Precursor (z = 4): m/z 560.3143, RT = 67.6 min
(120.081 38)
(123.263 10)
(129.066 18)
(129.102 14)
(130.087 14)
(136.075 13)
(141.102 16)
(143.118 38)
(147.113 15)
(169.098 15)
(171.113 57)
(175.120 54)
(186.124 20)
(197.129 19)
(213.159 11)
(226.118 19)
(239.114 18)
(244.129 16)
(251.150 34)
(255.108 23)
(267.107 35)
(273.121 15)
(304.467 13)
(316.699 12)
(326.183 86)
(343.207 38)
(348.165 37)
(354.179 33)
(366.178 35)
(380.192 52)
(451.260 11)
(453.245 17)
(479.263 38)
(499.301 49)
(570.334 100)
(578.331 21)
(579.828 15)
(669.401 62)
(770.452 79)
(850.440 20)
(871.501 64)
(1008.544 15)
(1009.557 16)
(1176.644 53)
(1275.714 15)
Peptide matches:
#1 IGAGSVVLHEVPAHTTVAGVPAR | near certain, 99%
Molecular formula: C99H164N30O29
Precursor mass error: +0.0 ppm
Share of listed intensity explained: 80%
Backbone bonds with an ion: 11 of 22
Observed mass: 2237.228 Da
Peak assignments: {"y1": 175.120, "y3": 343.207, "y5": 499.301, "y6": 570.334, "y7": 669.401, "y8": 770.452, "y9": 871.501, "y10": 1008.544, "y12": 1176.644, "y13": 1275.714, "b2": 171.113, "y3-NH3": 326.183, "y12-H2O(2+)": 579.828, "a2": 143.118, "internal GA": 129.066, "internal PA-CO": 141.102, "internal PA": 169.098, "internal VP": 197.129, "internal VL": 213.159, "internal GSV-H2O": 226.118, "internal HT": 239.114, "internal GSV": 244.129, "internal LH": 251.150, "internal HE": 267.107, "internal GAGS": 273.121, "internal HEV-H2O": 348.165, "internal HEV": 366.178, "internal LHE": 380.192, "internal VLHE": 479.263, "y10+i": 1009.557}

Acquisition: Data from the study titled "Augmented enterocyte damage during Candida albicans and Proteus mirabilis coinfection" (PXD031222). Organisms in this study: Candida albicans and Proteus mirabilis HI4320. Recorded for this sample: strain: HI4320; medium: KBM cell culture medium; treatment: none (unconditioned medium); time: 5 h. Proteins were proteolysed with trypsin. Spectra from Q Exactive HF.